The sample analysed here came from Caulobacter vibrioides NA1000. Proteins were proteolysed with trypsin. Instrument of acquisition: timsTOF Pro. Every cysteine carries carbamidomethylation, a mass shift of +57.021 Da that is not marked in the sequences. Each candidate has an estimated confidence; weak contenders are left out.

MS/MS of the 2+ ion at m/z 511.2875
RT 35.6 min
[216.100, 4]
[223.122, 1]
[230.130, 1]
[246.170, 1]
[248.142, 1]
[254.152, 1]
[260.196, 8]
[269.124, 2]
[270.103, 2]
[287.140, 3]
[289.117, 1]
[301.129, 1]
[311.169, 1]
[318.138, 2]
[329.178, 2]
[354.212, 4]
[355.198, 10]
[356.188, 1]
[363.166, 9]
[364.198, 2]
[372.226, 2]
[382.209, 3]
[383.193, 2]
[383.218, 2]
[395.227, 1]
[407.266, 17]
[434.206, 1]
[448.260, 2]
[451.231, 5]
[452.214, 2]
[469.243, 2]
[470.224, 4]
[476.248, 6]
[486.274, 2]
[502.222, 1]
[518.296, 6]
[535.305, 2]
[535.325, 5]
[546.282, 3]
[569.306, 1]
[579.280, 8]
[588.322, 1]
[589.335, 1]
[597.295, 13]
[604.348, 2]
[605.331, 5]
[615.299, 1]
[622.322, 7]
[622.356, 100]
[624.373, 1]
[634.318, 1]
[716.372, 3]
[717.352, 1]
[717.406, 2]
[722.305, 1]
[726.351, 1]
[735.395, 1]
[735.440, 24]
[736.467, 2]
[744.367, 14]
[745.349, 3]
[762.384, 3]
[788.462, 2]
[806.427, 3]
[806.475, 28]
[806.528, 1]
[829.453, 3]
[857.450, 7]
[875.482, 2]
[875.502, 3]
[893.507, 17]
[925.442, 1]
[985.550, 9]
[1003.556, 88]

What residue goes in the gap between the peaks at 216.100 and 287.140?
Here the gap is 71.040, a match for alanine (A) with its residue mass of 71.037.

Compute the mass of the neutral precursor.
With 1.00728 as the proton mass, (m/z − 1.00728) × 2 = 1020.560 Da.

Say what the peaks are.
260.196: y2 +LK, 407.266: y3 +F, 535.325: y4 +Q, 622.356: y5 +S, 735.440: y6 +I, 806.475: y7 +A, 893.507: y8 +S, 216.100: b2 +QS, 287.140: b3 +A, 615.299: b6 +ISQ, 762.384: b7 +F, 518.296: y4-17, 604.348: y5-18, 605.331: y5-17, 788.462: y7-18, 395.227: y7-17^2, 875.502: y8-18, 269.124: b3-18, 270.103: b3-17, 382.209: b4-18, 383.193: b4-17, 469.243: b5-18, 470.224: b5-17, 597.295: b6-18, 744.367: b7-18, 745.349: b7-17, 857.450: b8-18, 363.166: int SQF, 476.248: int ISQF

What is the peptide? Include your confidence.
QSAISQFLK
Est. probability: 0.99

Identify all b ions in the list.
b2, b3, b6 and b7.